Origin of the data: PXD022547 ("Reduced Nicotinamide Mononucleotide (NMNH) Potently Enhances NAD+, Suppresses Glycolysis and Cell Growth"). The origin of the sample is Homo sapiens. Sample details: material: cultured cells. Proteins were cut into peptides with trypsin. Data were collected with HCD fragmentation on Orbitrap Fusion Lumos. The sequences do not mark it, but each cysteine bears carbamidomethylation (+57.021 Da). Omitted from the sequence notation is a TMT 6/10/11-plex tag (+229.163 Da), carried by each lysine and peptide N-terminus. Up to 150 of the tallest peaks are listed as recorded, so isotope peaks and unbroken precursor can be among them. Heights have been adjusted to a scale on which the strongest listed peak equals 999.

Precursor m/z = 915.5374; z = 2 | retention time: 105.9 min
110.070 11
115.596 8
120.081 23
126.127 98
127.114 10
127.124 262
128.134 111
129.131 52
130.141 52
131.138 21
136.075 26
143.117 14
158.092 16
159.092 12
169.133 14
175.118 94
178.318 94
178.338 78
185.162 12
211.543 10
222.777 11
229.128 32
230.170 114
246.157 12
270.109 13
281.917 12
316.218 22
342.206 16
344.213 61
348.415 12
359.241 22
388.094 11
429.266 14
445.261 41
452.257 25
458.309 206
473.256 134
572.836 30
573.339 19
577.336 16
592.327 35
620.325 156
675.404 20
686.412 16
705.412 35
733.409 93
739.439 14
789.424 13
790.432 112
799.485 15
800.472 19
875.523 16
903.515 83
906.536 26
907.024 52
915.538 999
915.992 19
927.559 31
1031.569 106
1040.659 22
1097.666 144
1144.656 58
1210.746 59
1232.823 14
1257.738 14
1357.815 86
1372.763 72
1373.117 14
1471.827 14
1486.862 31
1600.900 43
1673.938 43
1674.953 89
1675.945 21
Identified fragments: 175.12 y1 +R; 246.16 y2 +A; 359.24 y3 +L; 458.31 y4 +V; 686.41 y6 +LD; 927.56 y8 +QL; 1040.66 y9 +L; 1097.67 y10 +G; 1210.75 y11 +I; 1357.82 y12 +F; 1486.86 y13 +E; 344.21 b1 +N; 473.26 b2 +E; 620.33 b3 +F; 733.41 b4 +I; 790.43 b5 +G; 903.52 b6 +L; 1031.57 b7 +Q; 1144.66 b8 +L; 1257.74 b9 +L; 1372.76 b10 +D; 1471.83 b11 +V; 158.09 y1-NH3; 229.13 y2-NH3; 316.22 a1; 445.26 a2; 592.33 a3; 705.41 a4; 875.52 a6; 906.54 parent-H2O++; 907.02 parent-NH3++; 915.54 parent++; 120.08 imm(F); 230.17 tag ion; 126.13 reporter; 127.12 reporter; 128.13 reporter; 129.13 reporter; 130.14 reporter; 131.14 reporter
Hits:
1) NEFIGLQLLDVLAR 0.99
Modified residues: only the fixed ones; Calculated mass: 1829.0614 Da; Share of listed intensity explained: 82%; Protein: Inverted formin-2 (INF2, Q27J81); Position in protein: 219-232; Organism: Homo sapiens; Observed mass: 1829.060 Da; Residues the ladder does not order: none